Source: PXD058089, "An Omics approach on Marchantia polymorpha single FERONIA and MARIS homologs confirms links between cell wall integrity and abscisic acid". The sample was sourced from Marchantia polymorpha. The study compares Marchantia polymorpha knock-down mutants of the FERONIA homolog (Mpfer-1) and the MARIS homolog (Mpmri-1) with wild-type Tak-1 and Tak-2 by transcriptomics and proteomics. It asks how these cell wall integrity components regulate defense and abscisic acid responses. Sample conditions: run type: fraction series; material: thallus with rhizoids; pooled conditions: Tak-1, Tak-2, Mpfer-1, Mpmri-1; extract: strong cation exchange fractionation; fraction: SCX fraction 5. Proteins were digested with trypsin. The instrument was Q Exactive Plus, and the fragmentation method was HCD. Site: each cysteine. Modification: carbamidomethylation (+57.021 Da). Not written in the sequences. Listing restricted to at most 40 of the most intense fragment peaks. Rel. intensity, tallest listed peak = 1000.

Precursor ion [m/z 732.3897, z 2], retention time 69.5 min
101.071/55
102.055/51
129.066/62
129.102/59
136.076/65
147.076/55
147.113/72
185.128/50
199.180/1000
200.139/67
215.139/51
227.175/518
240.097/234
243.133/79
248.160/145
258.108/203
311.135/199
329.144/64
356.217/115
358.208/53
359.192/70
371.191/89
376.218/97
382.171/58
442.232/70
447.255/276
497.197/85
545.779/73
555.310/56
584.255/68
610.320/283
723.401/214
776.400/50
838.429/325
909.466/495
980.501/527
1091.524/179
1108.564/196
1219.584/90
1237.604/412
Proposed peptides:
1. LIEQAADLYAQTK: 0.99
Modified residues: none; Elemental formula: C65H106N16O22; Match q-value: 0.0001; Precursor neutral mass: 1462.765 Da
Assignments:
y1 147.113
y2 248.160
y3 376.218
y4 447.255
y5 610.320
y6 723.401
y7 838.429
y8 909.466
y9 980.501
y10 1108.564
y11 1237.604
b2 227.175
b3 356.217
b5 555.310
y1-H2O 129.102
y3-H2O 358.208
y3-NH3 359.192
y10-H2O++ 545.779
y11-H2O 1219.584
a2 199.180
IE-CO internal 215.139
EQ-H2O internal 240.097
IE internal 243.133
EQ internal 258.108
EQA-H2O internal 311.135
EQA internal 329.144
IEQ internal 371.191
IEQA internal 442.232
Imm-Q 101.071
Imm-E 102.055
Imm-Y 136.076